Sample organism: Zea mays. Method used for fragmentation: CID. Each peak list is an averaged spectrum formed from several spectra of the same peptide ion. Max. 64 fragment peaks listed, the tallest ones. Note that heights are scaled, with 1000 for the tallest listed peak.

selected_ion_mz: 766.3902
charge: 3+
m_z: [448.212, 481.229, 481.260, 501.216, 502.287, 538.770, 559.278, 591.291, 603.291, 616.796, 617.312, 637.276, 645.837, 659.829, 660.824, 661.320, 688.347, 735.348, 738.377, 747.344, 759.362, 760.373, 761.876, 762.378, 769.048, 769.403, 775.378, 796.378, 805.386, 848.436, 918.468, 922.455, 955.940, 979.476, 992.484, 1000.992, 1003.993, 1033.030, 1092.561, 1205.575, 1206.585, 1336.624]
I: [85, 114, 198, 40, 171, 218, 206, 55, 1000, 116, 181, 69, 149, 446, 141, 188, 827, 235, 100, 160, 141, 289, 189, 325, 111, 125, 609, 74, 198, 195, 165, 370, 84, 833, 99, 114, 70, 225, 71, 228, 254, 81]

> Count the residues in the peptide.
Number of residues: 20.

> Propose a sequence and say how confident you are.
#1 PTHYHVLLDEIGFSADNLQK (99%)

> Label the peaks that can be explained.
b10 2+ 603.291; y9 979.476; y6 688.347; y7 775.378; b11 2+ 659.829; y8 922.455; b13 2+ M+1 762.378; p-H2O 3+ 760.373; b10 M+1 1206.585; b6 735.348; b10 1205.575; b9 2+ 538.770; b8 2+ 481.260; b14 2+ 805.386; b7 848.436; b13 2+ 761.876; y5 617.312; y4 502.287; y12 1336.624; b14-H2O 2+ 796.378; y10 1092.561

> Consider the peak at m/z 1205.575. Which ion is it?
The signal at m/z 1205.575 corresponds to b10, namely the first 10 residues (PTHYHVLLDE), charge 1+.

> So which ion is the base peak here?
m/z 603.291, ion b10 2+, the first 10 residues (PTHYHVLLDE), charge 2+.

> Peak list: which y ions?
y4, y5, y6, y7, y8, y9, y10 and y12.